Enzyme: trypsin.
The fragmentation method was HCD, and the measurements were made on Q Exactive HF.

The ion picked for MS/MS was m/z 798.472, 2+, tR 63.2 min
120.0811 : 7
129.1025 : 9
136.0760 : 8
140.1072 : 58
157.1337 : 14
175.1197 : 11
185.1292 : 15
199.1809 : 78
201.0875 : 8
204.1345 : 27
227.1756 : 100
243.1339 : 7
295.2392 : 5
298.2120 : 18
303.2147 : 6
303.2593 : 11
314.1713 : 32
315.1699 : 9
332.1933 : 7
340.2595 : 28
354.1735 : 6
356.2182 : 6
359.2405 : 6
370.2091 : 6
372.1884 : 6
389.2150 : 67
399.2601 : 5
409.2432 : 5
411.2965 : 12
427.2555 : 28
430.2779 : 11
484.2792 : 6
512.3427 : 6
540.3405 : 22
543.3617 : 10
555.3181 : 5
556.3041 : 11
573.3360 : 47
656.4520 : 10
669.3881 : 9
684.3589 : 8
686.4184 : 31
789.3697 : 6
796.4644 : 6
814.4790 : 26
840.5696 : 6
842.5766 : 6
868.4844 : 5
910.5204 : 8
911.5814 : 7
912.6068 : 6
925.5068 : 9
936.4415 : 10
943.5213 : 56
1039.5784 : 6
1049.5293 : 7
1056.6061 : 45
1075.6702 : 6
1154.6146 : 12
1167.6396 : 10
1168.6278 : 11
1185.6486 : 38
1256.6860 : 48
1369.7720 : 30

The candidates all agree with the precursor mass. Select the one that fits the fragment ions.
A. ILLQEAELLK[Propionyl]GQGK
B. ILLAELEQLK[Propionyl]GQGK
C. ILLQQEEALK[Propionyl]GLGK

Option: B; peptide: ILLAELEQLK[Propionyl]GQGK. Matches (b and y ions) = 10 for A, 16 for B and 6 for C.

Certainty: very likely, 90%
Fragment ions: 227.1756 [b2], 199.1809 [a2], 389.2150 [y4], 943.5213 [y8], 1256.6860 [y11], 573.3360 [y5], 1056.6061 [y9], 1185.6486 [y10], 314.1713 [internal LAE], 686.4184 [y6], 1369.7720 [y12], 340.2595 [b3], 427.2555 [internal LLAE], 204.1345 [y2], 814.4790 [y7], 540.3405 [b5], 298.2120 [internal LK[Propionyl]], 185.1292 [internal LA], 157.1337 [internal LA-CO], 411.2965 [b4], 1168.6278 [y10-NH3], 556.3041 [y5-NH3], 1167.6396 [y10-H2O], 925.5068 [y8-H2O], 315.1699 [y3-NH3], 669.3881 [y6-NH3], 129.1025 [y1-H2O], 201.0875 [internal AE], 910.5204 [b8], 332.1933 [y3], 243.1339 [internal EL], 1039.5784 [y9-NH3], 370.2091 [internal K[Propionyl]GQ], 512.3427 [a5], 372.1884 [y4-NH3], 484.2792 [internal LEQL], 555.3181 [internal EQLK[Propionyl]]